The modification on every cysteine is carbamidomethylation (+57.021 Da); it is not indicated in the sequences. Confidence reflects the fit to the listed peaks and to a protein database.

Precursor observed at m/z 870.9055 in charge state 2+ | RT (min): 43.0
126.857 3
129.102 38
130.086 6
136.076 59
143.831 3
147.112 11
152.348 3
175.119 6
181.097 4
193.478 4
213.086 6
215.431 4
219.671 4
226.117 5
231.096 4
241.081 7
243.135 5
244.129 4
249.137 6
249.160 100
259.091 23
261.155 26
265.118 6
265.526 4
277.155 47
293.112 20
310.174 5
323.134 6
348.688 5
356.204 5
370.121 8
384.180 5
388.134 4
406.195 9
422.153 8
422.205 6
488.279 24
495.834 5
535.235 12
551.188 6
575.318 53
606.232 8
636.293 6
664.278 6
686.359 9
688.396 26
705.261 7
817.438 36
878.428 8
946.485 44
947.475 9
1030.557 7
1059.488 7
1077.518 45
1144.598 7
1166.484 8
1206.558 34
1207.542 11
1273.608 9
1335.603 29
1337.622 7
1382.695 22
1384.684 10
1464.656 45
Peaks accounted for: y1 = 147.112 | y2 = 261.155 | y4 = 488.279 | y5 = 575.318 | y6 = 688.396 | y7 = 817.438 | y8 = 946.485 | y9 = 1077.518 | y10 = 1206.558 | y11 = 1335.603 | y12 = 1464.656 | b2 = 277.155 | b3 = 406.195 | b4 = 535.235 | b5 = 664.278 | b9 = 1166.484 | y1-H2O = 129.102 | y1-NH3 = 130.086 | y2-NH3 = 244.129 | a2 = 249.160 | internal EE-CO = 231.096 | internal EE-H2O = 241.081 | internal EE = 259.091 | internal YE-CO = 265.118 | internal YE = 293.112 | internal EEE-H2O = 370.121 | internal EEE = 388.134 | internal YEE = 422.153 | imm(Y) = 136.076
Interpretation: LYEEEMEELSNLNK [0.99]
Modifications: none | Chemical formula: C74H117N17O29S | Theoretical neutral mass: 1739.7924 Da | Precursor error: +2.3 ppm | Backbone bonds with an ion: 11 of 13 | Observed mass: 1739.796 Da

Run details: The sample derives from Homo sapiens. Peptides were generated by digestion with trypsin. MS2 fragmentation method: HCD.